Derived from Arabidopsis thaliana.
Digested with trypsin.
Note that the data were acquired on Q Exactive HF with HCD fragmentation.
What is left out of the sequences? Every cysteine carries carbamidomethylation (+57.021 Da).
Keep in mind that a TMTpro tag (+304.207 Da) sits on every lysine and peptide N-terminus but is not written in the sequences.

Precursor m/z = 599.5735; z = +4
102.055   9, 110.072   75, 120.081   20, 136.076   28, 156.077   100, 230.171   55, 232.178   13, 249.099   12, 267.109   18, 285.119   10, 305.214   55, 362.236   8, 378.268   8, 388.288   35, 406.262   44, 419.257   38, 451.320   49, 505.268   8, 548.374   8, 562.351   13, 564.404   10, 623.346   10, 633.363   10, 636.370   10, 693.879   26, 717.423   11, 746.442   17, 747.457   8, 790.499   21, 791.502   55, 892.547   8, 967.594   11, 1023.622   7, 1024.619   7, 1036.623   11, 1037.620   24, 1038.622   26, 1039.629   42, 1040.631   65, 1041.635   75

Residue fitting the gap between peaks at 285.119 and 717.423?
The separation is 432.304, consistent with lysine (K) with a TMTpro tag at residue mass 432.302.

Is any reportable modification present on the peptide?
No reportable modification.

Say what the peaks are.
y1 156.077
imm. H 110.072
tag ion 305.214
b1 419.257
imm. Y 136.076
b7++ 693.879
imm. F 120.081
y2-H2O 267.109
y3 717.423
y2 285.119
b6++ 636.370
b3 623.346
imm. E 102.055
y5++ 505.268

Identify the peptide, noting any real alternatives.
- NFGTKDDYEKEH [near certain]

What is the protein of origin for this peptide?
Transmembrane protein (At4g00585, Q8VZT9), residues 77 to 88 (shared; other genes: 1).

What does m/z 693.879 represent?
The signal at m/z 693.879 corresponds to b7++, namely the first 7 residues (NFGTKDD), charge 2+.

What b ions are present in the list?
b1, b3, b6 and b7.